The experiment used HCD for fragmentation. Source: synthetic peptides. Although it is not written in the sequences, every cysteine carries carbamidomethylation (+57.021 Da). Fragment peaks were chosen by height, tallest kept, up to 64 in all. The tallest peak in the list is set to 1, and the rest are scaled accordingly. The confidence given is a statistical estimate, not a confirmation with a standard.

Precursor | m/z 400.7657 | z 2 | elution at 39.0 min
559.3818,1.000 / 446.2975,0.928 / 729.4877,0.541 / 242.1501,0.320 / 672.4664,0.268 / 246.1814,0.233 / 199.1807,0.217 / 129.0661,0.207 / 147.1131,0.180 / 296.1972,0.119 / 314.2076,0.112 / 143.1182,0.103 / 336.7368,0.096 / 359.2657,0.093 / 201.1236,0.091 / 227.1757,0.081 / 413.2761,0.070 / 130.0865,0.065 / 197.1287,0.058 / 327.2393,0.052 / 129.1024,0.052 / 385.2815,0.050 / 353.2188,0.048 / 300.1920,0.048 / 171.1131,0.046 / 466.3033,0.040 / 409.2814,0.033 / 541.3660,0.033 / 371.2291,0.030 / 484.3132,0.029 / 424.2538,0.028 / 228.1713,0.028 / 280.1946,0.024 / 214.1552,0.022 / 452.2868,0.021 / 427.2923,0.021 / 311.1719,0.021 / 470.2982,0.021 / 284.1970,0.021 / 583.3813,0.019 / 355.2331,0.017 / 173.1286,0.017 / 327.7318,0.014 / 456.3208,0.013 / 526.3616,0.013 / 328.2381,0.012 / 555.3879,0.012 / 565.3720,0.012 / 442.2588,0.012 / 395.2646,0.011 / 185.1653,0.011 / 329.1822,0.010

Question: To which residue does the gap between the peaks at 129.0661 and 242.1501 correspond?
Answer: With a residue mass of 113.0841, leucine or isoleucine (L/I) matches the gap of 113.0840.

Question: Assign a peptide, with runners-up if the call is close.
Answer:
1. AGLISLVK - confident

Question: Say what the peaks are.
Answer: 129.0661 [b2] | 129.1024 [y1-H2O] | 130.0865 [y1-NH3] | 143.1182 [int. GL-CO] | 147.1131 [y1] | 171.1131 [int. GL] | 173.1286 [int. IS-CO] | 199.1807 [int. LI-CO] | 201.1236 [int. IS] | 214.1552 [a3] | 227.1757 [int. LI] | 228.1713 [y2-H2O] | 242.1501 [b3] | 246.1814 [y2] | 280.1946 [y5 2+] | 284.1970 [int. GLI] | 296.1972 [int. LIS-H2O] | 300.1920 [int. SLV] | 314.2076 [int. LIS] | 327.2393 [a4] | 327.7318 [y6-H2O 2+] | 336.7368 [y6 2+] | 355.2331 [b4] | 359.2657 [y3] | 371.2291 [int. GLIS] | 413.2761 [int. ISLV] | 424.2538 [b5-H2O] | 427.2923 [int. LISL] | 446.2975 [y4] | 541.3660 [y5-H2O] | 559.3818 [y5] | 672.4664 [y6] | 729.4877 [y7]